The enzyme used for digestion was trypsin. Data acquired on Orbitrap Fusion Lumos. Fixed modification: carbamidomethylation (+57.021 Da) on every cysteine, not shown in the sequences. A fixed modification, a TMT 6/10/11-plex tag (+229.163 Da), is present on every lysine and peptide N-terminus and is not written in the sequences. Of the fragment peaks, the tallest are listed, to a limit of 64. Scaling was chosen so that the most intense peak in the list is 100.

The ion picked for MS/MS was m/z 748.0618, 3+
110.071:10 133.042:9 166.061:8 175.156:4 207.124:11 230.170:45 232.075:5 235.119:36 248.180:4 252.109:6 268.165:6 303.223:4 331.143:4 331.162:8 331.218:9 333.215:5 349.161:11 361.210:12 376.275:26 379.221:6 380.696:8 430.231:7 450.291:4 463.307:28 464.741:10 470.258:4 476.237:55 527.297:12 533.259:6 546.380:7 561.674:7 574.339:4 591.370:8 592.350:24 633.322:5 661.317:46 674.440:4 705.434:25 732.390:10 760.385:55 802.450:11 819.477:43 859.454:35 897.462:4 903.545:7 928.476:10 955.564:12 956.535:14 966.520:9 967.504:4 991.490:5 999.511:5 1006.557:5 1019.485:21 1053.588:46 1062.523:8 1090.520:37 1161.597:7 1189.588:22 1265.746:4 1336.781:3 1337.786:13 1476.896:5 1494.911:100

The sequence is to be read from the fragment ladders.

The precursor sits at m/z 748.0618 with charge 3+, so the neutral mass is 2241.164 Da.

Series: y; read from: C-terminus; start: water plus a proton (19.018):
y1 376.275: +357.257 = K(+229.16)
y2 463.307: +87.032 = S
y3 592.350: +129.043 = E
y4 705.434: +113.084 = L/I
y5 819.477: +114.043 = N
y6 956.535: +137.058 = H
y7 1053.588: +97.053 = P
MH+ exceeds the last y ion by 1188.58, corresponding to a gap, not read here

b series, read from the N-terminus, beginning at a proton (1.007):
b1 361.210: +360.203 = M with the terminal +229.16
b2 476.237: +115.027 = a gap consistent with D
b3 533.259: +57.022 = G
b4 661.317: +128.058 = Q
b5 760.385: +99.068 = V
b6 859.454: +99.069 = V
b7 1019.485: +160.031 = C(+57.02)
b8 1090.520: +71.035 = A
b9 1189.588: +99.068 = V

Reading, N- to C-terminus: M<115.027>GQVVCAVPHNLESK (unresolved stretches are given as masses). Read L as L or I.

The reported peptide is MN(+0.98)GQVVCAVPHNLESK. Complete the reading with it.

115.027: N(+0.98), 115.027 by calculation
Its calculated mass is 2241.165 Da, and the precursor gives 2241.164.

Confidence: very strong
Explained peaks:
760.385 → b5
476.237 → b2
661.317 → b4
1053.588 → y7
230.170 → cleaved tag
819.477 → y5
1090.520 → b8
235.119 → internal-PH
859.454 → b6
463.307 → y2
376.275 → y1
705.434 → y4
592.350 → y3
1189.588 → b9
1019.485 → b7
956.535 → y6
361.210 → b1
527.297 → y7++
207.124 → internal-PH-CO
802.450 → y5-NH3
349.161 → internal-PHN
732.390 → a5
110.071 → H immonium
133.042 → C(cam) immonium
1062.523 → a8
1161.597 → a9
533.259 → b3
252.109 → internal-HN
268.165 → internal-AVP
633.322 → a4
333.215 → a1
991.490 → a7
232.075 → internal-CA
331.143 → internal-VCA
470.258 → y6-NH3++
574.339 → y3-H2O